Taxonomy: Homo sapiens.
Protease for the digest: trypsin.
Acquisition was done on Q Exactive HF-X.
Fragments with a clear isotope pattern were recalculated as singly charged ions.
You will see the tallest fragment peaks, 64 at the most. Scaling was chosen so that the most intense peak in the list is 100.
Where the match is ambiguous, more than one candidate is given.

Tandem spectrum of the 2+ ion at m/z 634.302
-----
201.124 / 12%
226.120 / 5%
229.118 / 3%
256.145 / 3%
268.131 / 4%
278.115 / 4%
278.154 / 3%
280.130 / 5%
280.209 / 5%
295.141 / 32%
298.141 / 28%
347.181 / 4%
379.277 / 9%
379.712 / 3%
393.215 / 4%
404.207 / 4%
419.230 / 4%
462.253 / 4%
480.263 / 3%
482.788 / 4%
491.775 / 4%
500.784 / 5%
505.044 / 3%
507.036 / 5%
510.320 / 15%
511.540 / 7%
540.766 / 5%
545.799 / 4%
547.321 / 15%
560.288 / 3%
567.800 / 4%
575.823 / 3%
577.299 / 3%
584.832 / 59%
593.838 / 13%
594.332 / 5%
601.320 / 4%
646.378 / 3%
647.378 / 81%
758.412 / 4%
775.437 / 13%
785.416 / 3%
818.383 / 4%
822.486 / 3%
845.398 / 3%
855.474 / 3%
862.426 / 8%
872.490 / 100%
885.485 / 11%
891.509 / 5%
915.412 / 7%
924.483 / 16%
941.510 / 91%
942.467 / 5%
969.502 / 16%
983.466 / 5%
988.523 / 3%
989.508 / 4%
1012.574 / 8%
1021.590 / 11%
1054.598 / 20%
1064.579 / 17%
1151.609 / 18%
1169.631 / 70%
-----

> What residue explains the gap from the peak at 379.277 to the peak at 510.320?
Peak-to-peak difference 131.043; matches methionine (M), residue mass 131.040.

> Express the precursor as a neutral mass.
(m/z − 1.00728) × 2 = 1266.589 Da.

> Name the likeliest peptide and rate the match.
DLS(ph)PQHMVVR(+6)
Est. probability: 0.99

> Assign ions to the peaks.
201.124	a2
226.120	int PQ
229.118	b2
280.209	y2
298.141	b3-H3PO4
379.277	y3
379.712	y6-NH3²⁺
510.320	y4
647.378	y5
758.412	y6-NH3
775.437	y6
872.490	y7
941.510	y8-H3PO4
1054.598	y9-H3PO4

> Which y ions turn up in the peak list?
y2, y3, y4, y5, y6 and y7.